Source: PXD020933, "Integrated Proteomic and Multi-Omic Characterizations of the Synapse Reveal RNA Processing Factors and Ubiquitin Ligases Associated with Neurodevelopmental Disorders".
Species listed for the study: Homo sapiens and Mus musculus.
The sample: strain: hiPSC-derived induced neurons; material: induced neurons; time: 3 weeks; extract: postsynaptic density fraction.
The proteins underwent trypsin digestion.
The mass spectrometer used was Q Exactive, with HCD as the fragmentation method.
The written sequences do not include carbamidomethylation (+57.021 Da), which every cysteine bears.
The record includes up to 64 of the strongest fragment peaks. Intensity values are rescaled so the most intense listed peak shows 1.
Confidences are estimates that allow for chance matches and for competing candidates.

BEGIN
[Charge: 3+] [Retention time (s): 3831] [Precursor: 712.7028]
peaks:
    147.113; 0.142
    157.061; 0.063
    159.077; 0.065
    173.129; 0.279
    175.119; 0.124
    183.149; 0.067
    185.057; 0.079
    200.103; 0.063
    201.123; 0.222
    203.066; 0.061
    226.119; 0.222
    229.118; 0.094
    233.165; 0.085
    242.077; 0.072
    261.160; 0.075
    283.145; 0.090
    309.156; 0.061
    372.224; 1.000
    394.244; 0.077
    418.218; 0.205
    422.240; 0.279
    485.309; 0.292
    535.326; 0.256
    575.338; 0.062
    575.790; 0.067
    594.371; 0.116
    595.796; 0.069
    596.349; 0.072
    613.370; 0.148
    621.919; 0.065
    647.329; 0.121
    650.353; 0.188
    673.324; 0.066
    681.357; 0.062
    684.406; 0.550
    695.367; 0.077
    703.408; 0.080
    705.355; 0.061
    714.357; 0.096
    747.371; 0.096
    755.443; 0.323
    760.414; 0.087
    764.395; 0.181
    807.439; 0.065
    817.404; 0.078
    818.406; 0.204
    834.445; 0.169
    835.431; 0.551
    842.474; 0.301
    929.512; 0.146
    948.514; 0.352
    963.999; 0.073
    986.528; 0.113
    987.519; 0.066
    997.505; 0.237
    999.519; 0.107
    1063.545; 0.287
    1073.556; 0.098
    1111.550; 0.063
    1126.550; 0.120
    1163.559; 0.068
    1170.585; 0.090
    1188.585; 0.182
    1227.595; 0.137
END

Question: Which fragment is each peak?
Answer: 147.113 y1 | 159.077 internal-SA | 185.057 internal-DS-H2O | 200.103 internal-AQ | 201.123 internal-LD-CO | 203.066 internal-DS | 226.119 internal-PQ | 229.118 internal-LD | 309.156 b4 | 372.224 y3 | 394.244 a5 | 422.240 b5 | 485.309 y4 | 535.326 b6 | 596.349 y5-NH3 | 613.370 y5 | 650.353 b7 | 684.406 y6 | 747.371 b8-NH3 | 755.443 y7 | 764.395 b8 | 807.439 a9 | 818.406 b9-NH3 | 835.431 b9 | 842.474 y8 | 929.512 y9 | 948.514 b10 | 986.528 y10 | 1063.545 b11 | 1073.556 y11 | 1170.585 y12-H2O | 1188.585 y12

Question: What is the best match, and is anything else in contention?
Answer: PGPGLLDNAIDSGSSAAQLPQK
Confidence: very strong, 99%
Competing matches: nothing close

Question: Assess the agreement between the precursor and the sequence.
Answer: A theoretical m/z of 712.7026 puts the error at +0.3 ppm.

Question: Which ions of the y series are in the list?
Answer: y1, y3, y4, y5, y6, y7, y8, y9, y10, y11 and y12.